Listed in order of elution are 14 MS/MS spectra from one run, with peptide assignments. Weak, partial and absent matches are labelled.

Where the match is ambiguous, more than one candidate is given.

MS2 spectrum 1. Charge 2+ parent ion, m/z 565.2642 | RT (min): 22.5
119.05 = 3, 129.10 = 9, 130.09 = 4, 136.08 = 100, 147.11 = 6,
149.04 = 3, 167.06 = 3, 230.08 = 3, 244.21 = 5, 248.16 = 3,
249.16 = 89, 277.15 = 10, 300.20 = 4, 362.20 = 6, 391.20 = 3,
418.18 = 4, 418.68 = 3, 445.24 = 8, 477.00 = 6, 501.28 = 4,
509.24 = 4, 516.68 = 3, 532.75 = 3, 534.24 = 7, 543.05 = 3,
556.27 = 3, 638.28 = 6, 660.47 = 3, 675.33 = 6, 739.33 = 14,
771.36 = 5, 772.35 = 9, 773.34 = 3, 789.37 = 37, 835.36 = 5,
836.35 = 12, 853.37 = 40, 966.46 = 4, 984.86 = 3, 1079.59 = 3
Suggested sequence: YINTEM[Oxidation]NTK, very strong
Monoisotopic mass: 1128.5121 Da | Error: +1.5 ppm | Bond coverage: 8 of 8 | Precursor neutral mass: 1128.514 Da | Residues whose order the peaks leave open: none
Annotated peaks: 129.10: y1-H2O | 130.09: y1-NH3 | 136.08: Imm-Y | 147.11: y1 | 248.16: y2 | 249.16: a2 | 277.15: b2 | 362.20: y3 | 391.20: b3 | 418.18: y7-H2O++ | 418.68: y7-NH3++ | 445.24: y4-CH4SO | 509.24: y4 | 638.28: y5 | 675.33: y6-CH4SO | 739.33: y6 | 789.37: y7-CH4SO | 835.36: y7-H2O | 836.35: y7-NH3 | 853.37: y7 | 966.46: y8

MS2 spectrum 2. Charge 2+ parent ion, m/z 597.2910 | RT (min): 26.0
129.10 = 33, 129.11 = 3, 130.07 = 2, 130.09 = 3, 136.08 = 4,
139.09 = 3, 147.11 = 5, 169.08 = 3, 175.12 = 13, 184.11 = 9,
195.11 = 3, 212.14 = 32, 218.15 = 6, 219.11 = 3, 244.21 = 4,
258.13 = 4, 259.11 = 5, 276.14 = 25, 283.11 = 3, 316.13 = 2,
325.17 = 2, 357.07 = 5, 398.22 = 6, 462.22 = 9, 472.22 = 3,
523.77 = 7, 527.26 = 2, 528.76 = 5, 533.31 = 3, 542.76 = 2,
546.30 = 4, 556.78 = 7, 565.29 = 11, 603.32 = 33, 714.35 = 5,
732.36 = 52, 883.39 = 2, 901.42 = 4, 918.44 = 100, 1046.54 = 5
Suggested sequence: M[Oxidation]KWEGGNTVR, very strong
Monoisotopic mass: 1192.5659 Da | Error: +1.3 ppm | Bond coverage: 6 of 9 | Precursor neutral mass: 1192.567 Da | Residues whose order the peaks leave open: G6-V9
Annotated peaks: 175.12: y1 | 212.14: b2-CH4SO | 258.13: b2-H2O | 259.11: b2-NH3 | 276.14: b2 | 316.13: b5-NH3++ | 398.22: b3-CH4SO | 462.22: b3 | 523.77: y9++ | 527.26: b4-CH4SO | 546.30: y5 | 565.29: p-CH4SO++ | 603.32: y6 | 714.35: y7-H2O | 732.36: y7 | 901.42: y8-NH3 | 918.44: y8 | 1046.54: y9

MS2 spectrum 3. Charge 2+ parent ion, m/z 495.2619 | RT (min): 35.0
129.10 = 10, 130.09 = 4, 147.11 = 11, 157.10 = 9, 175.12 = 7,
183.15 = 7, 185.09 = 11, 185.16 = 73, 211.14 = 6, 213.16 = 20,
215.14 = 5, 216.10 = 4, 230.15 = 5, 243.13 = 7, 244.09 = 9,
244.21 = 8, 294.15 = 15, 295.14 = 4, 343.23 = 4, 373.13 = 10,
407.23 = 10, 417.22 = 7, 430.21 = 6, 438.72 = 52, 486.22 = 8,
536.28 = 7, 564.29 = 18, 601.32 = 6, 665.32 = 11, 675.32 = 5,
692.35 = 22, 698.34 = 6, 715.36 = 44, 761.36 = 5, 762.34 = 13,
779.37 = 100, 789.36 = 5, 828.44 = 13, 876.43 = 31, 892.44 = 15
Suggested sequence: IPSQFNQR, very strong
Monoisotopic mass: 988.5090 Da | Error: +0.2 ppm | Bond coverage: 6 of 7 | Precursor neutral mass: 988.509 Da | Residues whose order the peaks leave open: N6-Q7
Annotated peaks: 157.10: int. PS-CO | 175.12: y1 | 183.15: a2 | 185.09: int. PS | 211.14: b2 | 216.10: int. SQ | 417.22: y3 | 430.21: y7-NH3++ | 438.72: y7++ | 564.29: y4 | 675.32: y5-NH3 | 692.35: y5 | 876.43: y7
Looks chimeric with: VLNEELM[Oxidation]K [z=2] - 147.11: y1 | 213.16: b2 | 294.15: y2 | 407.23: y3 | 536.28: y4 | 665.32: y5 | 892.44: y7

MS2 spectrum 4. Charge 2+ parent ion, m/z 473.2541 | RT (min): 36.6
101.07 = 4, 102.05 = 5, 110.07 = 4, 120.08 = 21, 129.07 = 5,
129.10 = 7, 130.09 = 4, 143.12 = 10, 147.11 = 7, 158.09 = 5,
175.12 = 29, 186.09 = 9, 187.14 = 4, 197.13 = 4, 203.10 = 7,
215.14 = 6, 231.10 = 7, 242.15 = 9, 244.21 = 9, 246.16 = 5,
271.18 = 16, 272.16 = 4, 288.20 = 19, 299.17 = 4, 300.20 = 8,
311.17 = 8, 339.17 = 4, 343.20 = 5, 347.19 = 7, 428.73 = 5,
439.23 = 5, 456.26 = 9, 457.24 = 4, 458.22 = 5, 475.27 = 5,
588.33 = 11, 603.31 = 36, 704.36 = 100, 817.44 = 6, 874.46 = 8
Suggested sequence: AGITEGEIR, very strong
Monoisotopic mass: 944.4927 Da | Error: +1.0 ppm | Bond coverage: 6 of 8 | Precursor neutral mass: 944.494 Da | Residues whose order the peaks leave open: E5-E7
Annotated peaks: 101.07: a2 | 102.05: Imm-E | 129.07: b2 | 158.09: y1-NH3 | 175.12: y1 | 187.14: int. IT-CO | 197.13: int. IT-H2O | 203.10: int. TE-CO | 215.14: int. IT | 231.10: int. TE | 242.15: b3 | 271.18: y2-NH3 | 272.16: int. GIT | 288.20: y2 | 343.20: b4 | 428.73: y8-H2O++ | 456.26: y4-H2O | 457.24: y4-NH3 | 603.31: y5 | 704.36: y6 | 817.44: y7 | 874.46: y8

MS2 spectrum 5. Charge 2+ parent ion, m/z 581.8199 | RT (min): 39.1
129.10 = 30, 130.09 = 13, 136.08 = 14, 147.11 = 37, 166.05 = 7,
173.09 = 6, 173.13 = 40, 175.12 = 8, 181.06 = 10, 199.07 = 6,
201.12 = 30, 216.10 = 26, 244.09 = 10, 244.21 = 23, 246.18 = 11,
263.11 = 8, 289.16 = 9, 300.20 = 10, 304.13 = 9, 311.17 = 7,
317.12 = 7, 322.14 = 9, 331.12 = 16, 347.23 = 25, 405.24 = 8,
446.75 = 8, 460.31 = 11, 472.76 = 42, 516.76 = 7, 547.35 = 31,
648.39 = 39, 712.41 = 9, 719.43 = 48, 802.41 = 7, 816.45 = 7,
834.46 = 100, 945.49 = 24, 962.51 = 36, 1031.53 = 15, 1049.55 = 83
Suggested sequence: ISQDATSLTVK, very strong
Monoisotopic mass: 1161.6241 Da | Error: +1.0 ppm | Bond coverage: 10 of 10 | Precursor neutral mass: 1161.625 Da | Residues whose order the peaks leave open: none
Annotated peaks: 129.10: y1-H2O | 130.09: y1-NH3 | 147.11: y1 | 173.09: int. AT | 173.13: a2 | 201.12: b2 | 216.10: int. SQ | 244.09: int. QD | 246.18: y2 | 311.17: b3-H2O | 331.12: int. SQD | 347.23: y3 | 460.31: y4 | 472.76: y9-H2O++ | 516.76: y10-NH3++ | 547.35: y5 | 648.39: y6 | 719.43: y7 | 816.45: y8-H2O | 834.46: y8 | 945.49: y9-NH3 | 962.51: y9 | 1031.53: y10-H2O | 1049.55: y10

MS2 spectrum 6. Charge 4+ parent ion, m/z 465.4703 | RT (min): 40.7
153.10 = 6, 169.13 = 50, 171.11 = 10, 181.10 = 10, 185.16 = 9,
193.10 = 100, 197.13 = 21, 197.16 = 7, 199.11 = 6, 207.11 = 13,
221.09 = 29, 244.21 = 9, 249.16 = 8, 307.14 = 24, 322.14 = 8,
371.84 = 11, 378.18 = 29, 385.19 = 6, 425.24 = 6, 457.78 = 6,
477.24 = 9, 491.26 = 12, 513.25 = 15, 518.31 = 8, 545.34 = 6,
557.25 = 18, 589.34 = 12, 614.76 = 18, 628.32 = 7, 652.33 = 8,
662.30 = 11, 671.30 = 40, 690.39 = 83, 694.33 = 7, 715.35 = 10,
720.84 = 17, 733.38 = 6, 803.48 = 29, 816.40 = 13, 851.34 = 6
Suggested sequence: GYTPVLDC[Carbamidomethyl]HTSHIAC[Carbamidomethyl]K, very strong
Monoisotopic mass: 1857.8502 Da | Error: +1.0 ppm | Bond coverage: 13 of 15 | Precursor neutral mass: 1857.852 Da | Residues whose order the peaks leave open: G1-Y2, C15-K16
Annotated peaks: 169.13: int. PV-CO | 171.11: int. TP-CO | 181.10: int. TP-H2O | 193.10: a2 | 197.13: int. PV | 199.11: int. TP | 221.09: b2 | 307.14: y2 | 322.14: b3 | 371.84: y9+++ | 378.18: y3 | 385.19: y13++++ | 425.24: int. PVLD | 477.24: y8++ | 491.26: y4 | 513.25: y13+++ | 557.25: y9++ | 614.76: y10++ | 628.32: y5 | 662.30: y11-H2O++ | 671.30: y11++ | 715.35: y6 | 720.84: y12++ | 816.40: y7
Looks chimeric with: KITAFVPR [z=2] - 518.31: y4 | 589.34: y5 | 690.39: y6 | 803.48: y7

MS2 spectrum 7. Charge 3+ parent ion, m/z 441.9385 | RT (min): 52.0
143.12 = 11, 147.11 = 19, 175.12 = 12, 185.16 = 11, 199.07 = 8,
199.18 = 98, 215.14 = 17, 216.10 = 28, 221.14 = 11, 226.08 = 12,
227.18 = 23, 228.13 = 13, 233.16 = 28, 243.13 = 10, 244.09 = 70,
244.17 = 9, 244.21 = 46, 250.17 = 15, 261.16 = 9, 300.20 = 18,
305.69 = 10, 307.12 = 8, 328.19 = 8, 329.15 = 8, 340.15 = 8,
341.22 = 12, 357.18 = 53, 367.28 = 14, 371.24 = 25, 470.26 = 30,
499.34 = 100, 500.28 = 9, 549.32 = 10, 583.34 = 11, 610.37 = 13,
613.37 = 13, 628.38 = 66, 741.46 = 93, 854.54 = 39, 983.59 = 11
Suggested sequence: LINEIIEPVRK, very strong
Monoisotopic mass: 1322.7922 Da | Error: +1.1 ppm | Bond coverage: 7 of 10 | Precursor neutral mass: 1322.794 Da | Residues whose order the peaks leave open: P8-R10
Annotated peaks: 147.11: y1 | 199.18: a2 | 215.14: int. EI-CO | 216.10: int. NE-CO | 226.08: int. NE-H2O | 227.18: b2 | 228.13: int. IN | 243.13: int. EI | 244.09: int. NE | 250.17: y4++ | 305.69: y5-H2O++ | 341.22: b3 | 357.18: int. INE | 470.26: b4 | 499.34: y4 | 549.32: y9++ | 583.34: b5 | 610.37: y5-H2O | 628.38: y5 | 741.46: y6 | 854.54: y7 | 983.59: y8

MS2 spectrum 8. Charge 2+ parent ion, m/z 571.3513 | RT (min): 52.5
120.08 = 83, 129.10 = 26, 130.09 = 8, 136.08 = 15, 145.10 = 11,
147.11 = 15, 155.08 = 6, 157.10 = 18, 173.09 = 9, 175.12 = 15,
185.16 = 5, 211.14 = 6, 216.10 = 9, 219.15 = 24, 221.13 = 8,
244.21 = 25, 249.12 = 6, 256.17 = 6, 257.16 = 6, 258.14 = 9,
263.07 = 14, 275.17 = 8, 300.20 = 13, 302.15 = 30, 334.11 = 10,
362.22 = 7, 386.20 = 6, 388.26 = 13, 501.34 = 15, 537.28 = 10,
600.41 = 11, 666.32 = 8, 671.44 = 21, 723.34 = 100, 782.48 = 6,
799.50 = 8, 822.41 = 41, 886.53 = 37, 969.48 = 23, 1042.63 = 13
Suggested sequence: VGVSQAVLLQK, very strong
Monoisotopic mass: 1140.6867 Da | Error: +1.2 ppm | Bond coverage: 10 of 10 | Precursor neutral mass: 1140.688 Da | Residues whose order the peaks leave open: none
Annotated peaks: 129.10: a2 | 130.09: y1-NH3 | 147.11: y1 | 157.10: b2 | 256.17: b3 | 257.16: y2-H2O | 258.14: y2-NH3 | 275.17: y2 | 386.20: int. VSQA | 388.26: y3 | 501.34: y4 | 600.41: y5 | 671.44: y6 | 782.48: y7-NH3 | 799.50: y7 | 886.53: y8 | 1042.63: y10
Looks chimeric with: ATFVGENFTR [z=2] - 173.09: b2 | 175.12: y1 | 537.28: y4 | 666.32: y5 | 723.34: y6 | 822.41: y7 | 969.48: y8

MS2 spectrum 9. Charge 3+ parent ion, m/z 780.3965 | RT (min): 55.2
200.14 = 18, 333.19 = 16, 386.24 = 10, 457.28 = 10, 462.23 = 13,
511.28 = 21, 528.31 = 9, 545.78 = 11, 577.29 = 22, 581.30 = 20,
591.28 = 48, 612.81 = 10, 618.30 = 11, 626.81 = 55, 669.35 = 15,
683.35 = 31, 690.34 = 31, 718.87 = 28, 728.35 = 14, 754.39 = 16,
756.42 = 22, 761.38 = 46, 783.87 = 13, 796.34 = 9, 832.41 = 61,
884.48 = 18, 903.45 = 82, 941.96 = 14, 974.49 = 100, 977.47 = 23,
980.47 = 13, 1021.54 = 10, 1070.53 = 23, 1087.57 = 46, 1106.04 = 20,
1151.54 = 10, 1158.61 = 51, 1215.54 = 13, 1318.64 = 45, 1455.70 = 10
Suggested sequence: KASVAALDQHC[Carbamidomethyl]ALAAAAVEETGR, very strong
Monoisotopic mass: 2338.1699 Da | Error: -1.0 ppm | Bond coverage: 17 of 22 | Precursor neutral mass: 2338.168 Da | Residues whose order the peaks leave open: S3-V4, L7-D8, V18-E19, T21-R23
Annotated peaks: 200.14: b2 | 333.19: y3 | 386.24: b4 | 457.28: b5 | 462.23: y4 | 511.28: b10++ | 528.31: b6 | 618.30: b12-NH3++ | 626.81: b12++ | 683.35: b13++ | 690.34: y6 | 718.87: b14++ | 728.35: y14++ | 754.39: b15++ | 756.42: b8 | 761.38: y7 | 783.87: y15-NH3++ | 832.41: y8 | 884.48: b9 | 903.45: y9 | 941.96: y18++ | 974.49: y10 | 977.47: y19++ | 1021.54: b10 | 1070.53: y21++ | 1087.57: y11 | 1106.04: y22++ | 1158.61: y12 | 1318.64: y13 | 1455.70: y14

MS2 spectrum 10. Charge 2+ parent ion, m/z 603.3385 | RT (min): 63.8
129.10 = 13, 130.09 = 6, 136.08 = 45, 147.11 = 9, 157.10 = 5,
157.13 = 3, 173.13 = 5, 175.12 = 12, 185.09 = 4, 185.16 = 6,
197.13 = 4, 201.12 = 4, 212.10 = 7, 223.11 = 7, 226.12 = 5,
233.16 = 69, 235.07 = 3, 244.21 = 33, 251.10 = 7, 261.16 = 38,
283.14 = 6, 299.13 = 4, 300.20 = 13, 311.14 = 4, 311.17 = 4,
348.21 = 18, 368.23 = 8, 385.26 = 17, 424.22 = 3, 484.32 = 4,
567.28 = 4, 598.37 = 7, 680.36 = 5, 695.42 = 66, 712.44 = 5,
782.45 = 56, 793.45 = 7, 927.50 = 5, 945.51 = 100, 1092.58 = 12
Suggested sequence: LFYSPNVPLR, very strong
Monoisotopic mass: 1204.6604 Da | Error: +1.7 ppm | Bond coverage: 8 of 9 | Precursor neutral mass: 1204.662 Da | Residues whose order the peaks leave open: P8-L9
Annotated peaks: 136.08: Imm-Y | 157.10: int. SP-CO | 175.12: y1 | 185.09: int. SP | 197.13: int. VP | 212.10: int. PN | 223.11: int. YS-CO | 233.16: a2 | 251.10: int. YS | 261.16: b2 | 283.14: int. FY-CO | 299.13: int. SPN | 311.14: int. FY | 311.17: int. PNV | 348.21: y6++ | 368.23: y3-NH3 | 385.26: y3 | 424.22: b3 | 484.32: y4 | 598.37: y5 | 695.42: y6 | 782.45: y7 | 927.50: y8-H2O | 945.51: y8 | 1092.58: y9

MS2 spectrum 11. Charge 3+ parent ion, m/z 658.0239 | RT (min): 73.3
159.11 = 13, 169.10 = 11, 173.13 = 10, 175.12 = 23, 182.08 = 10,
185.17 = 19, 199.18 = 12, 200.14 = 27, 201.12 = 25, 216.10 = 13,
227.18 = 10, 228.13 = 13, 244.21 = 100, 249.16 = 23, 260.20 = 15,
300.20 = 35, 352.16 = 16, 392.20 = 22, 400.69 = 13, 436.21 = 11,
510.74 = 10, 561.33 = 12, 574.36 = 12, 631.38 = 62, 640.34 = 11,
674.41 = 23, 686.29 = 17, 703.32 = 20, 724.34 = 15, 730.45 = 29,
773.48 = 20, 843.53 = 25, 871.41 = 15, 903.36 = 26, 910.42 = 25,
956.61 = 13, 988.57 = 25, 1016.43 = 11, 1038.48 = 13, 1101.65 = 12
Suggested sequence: NINGC[Carbamidomethyl]TNEIILVGGGSLIK, strong
Monoisotopic mass: 1971.0459 Da | Error: +2.0 ppm | Bond coverage: 8 of 18 | Precursor neutral mass: 1971.050 Da | Residues whose order the peaks leave open: N1-I2, N3-E8, G14-L17, I18-K19
Annotated peaks: 200.14: a2 | 228.13: b2 | 260.20: y2 | 574.36: y6 | 631.38: y7 | 730.45: y8 | 843.53: y9 | 903.36: b8 | 956.61: y10

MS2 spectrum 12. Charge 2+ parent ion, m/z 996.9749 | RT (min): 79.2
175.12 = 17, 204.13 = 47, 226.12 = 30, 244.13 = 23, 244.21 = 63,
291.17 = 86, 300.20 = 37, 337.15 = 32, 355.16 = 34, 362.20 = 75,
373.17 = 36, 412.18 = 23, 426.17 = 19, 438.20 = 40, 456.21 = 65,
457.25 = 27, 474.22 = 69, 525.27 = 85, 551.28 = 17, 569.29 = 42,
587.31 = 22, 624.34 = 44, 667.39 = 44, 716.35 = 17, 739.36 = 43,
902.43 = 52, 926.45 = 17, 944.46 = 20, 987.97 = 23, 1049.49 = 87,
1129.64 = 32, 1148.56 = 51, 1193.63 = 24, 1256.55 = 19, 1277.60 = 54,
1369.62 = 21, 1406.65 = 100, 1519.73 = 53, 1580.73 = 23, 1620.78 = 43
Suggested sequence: EDKTIEEVFYDVYASGK, very strong
Monoisotopic mass: 1991.9364 Da | Error: -0.6 ppm | Bond coverage: 13 of 16 | Precursor neutral mass: 1991.935 Da | Residues whose order the peaks leave open: E1-K3, G16-K17
Annotated peaks: 204.13: y2 | 244.13: int. DK | 291.17: y3 | 355.16: b3-H2O | 362.20: y4 | 373.17: b3 | 426.17: int. FYD | 456.21: b4-H2O | 474.22: b4 | 525.27: y5 | 569.29: b5-H2O | 587.31: b5 | 624.34: y6 | 716.35: b6 | 739.36: y7 | 902.43: y8 | 926.45: b8-H2O | 944.46: b8 | 987.97: p-H2O++ | 1049.49: y9 | 1148.56: y10 | 1277.60: y11 | 1369.62: b11 | 1406.65: y12 | 1519.73: y13 | 1620.78: y14

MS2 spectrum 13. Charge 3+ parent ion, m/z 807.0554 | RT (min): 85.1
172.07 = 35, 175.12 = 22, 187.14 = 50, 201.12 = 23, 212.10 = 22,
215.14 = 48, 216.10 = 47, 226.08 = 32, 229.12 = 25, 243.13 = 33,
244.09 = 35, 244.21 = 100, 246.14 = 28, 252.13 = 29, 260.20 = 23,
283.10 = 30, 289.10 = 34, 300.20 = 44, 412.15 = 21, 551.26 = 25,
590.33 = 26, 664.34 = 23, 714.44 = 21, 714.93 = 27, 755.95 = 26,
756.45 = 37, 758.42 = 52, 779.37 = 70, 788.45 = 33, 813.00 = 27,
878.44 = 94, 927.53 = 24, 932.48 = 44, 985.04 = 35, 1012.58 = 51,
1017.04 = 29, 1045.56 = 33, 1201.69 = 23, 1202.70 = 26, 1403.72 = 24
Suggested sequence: NEC[Carbamidomethyl]QIEEIFEDPHYLLELK, weak
Precursor neutral mass: 2418.144 Da
Annotated peaks: 216.10: a2 | 226.08: b2-H2O | 244.09: b2 | 260.20: y2 | 1012.58: y8 | 1403.72: y11

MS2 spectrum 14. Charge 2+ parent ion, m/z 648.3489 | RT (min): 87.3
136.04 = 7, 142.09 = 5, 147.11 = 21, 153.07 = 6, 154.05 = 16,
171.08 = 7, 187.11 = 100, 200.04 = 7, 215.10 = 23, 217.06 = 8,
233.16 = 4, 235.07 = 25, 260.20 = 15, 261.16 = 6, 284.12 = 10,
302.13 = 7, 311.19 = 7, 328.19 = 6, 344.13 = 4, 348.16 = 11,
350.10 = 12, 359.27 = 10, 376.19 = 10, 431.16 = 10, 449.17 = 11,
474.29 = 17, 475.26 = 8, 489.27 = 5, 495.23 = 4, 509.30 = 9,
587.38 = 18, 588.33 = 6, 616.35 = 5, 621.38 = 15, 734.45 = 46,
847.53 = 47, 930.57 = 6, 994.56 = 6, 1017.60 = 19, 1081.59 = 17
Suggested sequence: DVSM[Oxidation]LFIDVLK, very strong
Monoisotopic mass: 1294.6843 Da | Error: -0.8 ppm | Bond coverage: 9 of 10 | Precursor neutral mass: 1294.683 Da | Residues whose order the peaks leave open: D1-V2
Annotated peaks: 147.11: y1 | 187.11: a2 | 215.10: b2 | 217.06: int. SM[Oxidation]-H2O | 233.16: int. LF-CO | 235.07: int. SM[Oxidation] | 260.20: y2 | 261.16: int. LF | 284.12: b3-H2O | 302.13: b3 | 328.19: int. IDV | 348.16: int. SM[Oxidation]L | 359.27: y3 | 376.19: int. FID | 431.16: b4-H2O | 449.17: b4 | 474.29: y4 | 475.26: int. FIDV | 489.27: y8-NH3++ | 495.23: int. SM[Oxidation]LF | 587.38: y5 | 616.35: p-CH4SO++ | 734.45: y6 | 847.53: y7 | 930.57: y8-CH4SO | 994.56: y8 | 1017.60: y9-CH4SO | 1081.59: y9

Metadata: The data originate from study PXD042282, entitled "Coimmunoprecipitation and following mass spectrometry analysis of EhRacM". The sample derives from Entamoeba histolytica HM-1:IMSS. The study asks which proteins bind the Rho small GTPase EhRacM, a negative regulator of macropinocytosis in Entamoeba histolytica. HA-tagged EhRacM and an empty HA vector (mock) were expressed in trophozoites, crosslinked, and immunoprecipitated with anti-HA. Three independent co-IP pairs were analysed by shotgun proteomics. The sample: strain: HM-1:IMSS; material: trophozoites; genotype: empty vector (pEhEx-HA mock); treatment: DSP crosslinking; medium: BIS medium; extract: anti-HA co-immunoprecipitation eluate. Proteins were proteolysed with trypsin. Instrument of acquisition: Orbitrap Fusion Lumos.